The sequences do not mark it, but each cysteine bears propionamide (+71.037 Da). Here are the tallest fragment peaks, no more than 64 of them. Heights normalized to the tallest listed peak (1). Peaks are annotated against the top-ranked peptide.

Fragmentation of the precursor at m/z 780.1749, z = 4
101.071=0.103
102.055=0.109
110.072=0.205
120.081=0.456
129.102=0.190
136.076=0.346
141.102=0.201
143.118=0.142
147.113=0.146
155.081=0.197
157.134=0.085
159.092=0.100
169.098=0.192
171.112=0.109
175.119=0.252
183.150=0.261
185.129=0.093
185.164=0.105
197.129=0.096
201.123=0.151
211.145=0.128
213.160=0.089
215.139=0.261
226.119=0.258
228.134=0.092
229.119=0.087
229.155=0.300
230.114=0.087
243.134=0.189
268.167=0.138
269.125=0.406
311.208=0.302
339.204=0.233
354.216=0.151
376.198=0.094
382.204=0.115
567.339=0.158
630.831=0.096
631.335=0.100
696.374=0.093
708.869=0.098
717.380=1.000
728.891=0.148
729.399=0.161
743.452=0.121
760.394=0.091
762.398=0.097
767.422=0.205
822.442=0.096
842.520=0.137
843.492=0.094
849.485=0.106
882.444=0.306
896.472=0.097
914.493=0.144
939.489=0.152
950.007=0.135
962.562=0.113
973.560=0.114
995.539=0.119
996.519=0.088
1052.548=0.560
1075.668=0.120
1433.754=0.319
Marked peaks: 175.119 (y1+ +R), 567.339 (y5+), 696.374 (y6+ +E), 767.422 (y7+ +A), 882.444 (y8+ +D), 995.539 (y9+ +I), 1052.548 (y10+ +G), 1433.754 (y14+), 717.380 (y14++), 822.442 (y16++ +PI), 169.098 (b2+ +AP), 226.119 (b3+ +G), 339.204 (b4+ +I), 630.831 (b13++), 631.335 (y12-H2O++), 708.869 (y14-NH3++), 728.891 (b15-H2O++), 141.102 (a2+), 311.208 (a4+), 143.118 (internal GI-CO), 155.081 (internal PG), 157.134 (internal IA-CO), 171.112 (internal GI), 183.150 (internal IP-CO), 185.129 (internal IA), 197.129 (internal LT-H2O), 201.123 (internal SI), 211.145 (internal IP), 215.139 (internal LT), 228.134 (internal NI), 229.119 (internal ID), 243.134 (internal EL), 268.167 (internal PGI), 269.125 (internal PGN), 102.055 (immonium E), 110.072 (immonium H)
ID: APGIASSIPHLSELTPIPGNIGIDAEHALAR, 90%
Molecular formula: C138H225N39O43 | Theoretical neutral mass: 3116.6618 Da | Matched intensity: 65% | Cleavages seen: 13 of 30

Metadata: Protein digestion was performed with trypsin. MS instrument: Q Exactive.